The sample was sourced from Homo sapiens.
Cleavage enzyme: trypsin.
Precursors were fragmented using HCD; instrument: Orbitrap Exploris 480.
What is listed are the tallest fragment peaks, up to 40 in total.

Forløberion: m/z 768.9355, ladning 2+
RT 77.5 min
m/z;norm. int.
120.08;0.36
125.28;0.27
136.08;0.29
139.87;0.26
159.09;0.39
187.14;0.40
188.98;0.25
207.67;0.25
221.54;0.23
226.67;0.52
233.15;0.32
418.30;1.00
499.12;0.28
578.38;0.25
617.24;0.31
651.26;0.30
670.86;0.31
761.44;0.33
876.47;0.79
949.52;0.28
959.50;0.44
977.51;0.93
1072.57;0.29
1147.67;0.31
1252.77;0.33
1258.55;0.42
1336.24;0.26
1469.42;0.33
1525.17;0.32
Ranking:
* [TMTpro]-ILDDDTIITTL: 99%
Mods: a TMTpro tag on the N-terminus
Elemental formula: C62[13C]7H118N12[15N]2O24
Monoisotopic mass: 1535.8619 Da
Mass error: -3.5 ppm
Explained intensity: 37%
Bonds covered: 5 of 10
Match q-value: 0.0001
Source protein: Cytoplasmic dynein 1 heavy chain 1 (DYNC1H1, Q14204)
Residues: 3760-3770
Protein's organism: Homo sapiens
Measured neutral mass: 1535.856 Da
Matched peaks: {"b(1)": 418.30, "b(6)": 977.51, "b(5)": 876.47, "b(6)-H2O": 959.50, "b(4)": 761.44, "y(2)": 233.15, "a(6)": 949.52}